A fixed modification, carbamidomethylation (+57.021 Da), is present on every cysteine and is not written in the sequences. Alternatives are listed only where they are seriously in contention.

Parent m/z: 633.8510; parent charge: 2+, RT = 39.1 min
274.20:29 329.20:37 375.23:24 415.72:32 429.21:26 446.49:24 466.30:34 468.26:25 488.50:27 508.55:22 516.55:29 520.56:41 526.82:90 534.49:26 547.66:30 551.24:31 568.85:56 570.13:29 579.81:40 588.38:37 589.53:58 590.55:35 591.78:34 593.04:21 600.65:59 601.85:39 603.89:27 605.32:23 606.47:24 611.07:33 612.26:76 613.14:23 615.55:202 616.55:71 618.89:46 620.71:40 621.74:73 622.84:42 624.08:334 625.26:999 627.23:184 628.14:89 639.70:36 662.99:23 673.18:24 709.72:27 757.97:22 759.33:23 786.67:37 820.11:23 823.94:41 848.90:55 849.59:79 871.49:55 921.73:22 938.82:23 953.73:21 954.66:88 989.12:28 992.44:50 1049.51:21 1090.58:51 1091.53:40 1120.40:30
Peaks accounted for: y3 (329.20); y4 (466.30); b3 (375.23); p-H2O²⁺ (625.26)
Proposed sequence: QFVVDVLHPGR (good)
Modifications: none
Chemical formula: C58H91N17O15
Monoisotopic mass: 1265.6881 Da
Mass error: -0.5 ppm
Intensity explained: 27%
Cleavages seen: 3 of 10
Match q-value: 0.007

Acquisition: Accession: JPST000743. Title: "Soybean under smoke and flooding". Conditions of this sample: organism: Glycine max. Peptides were generated by digestion with trypsin. MS instrument: LTQ Orbitrap. Fragment masses are of low resolution, good to about 0.5 m/z.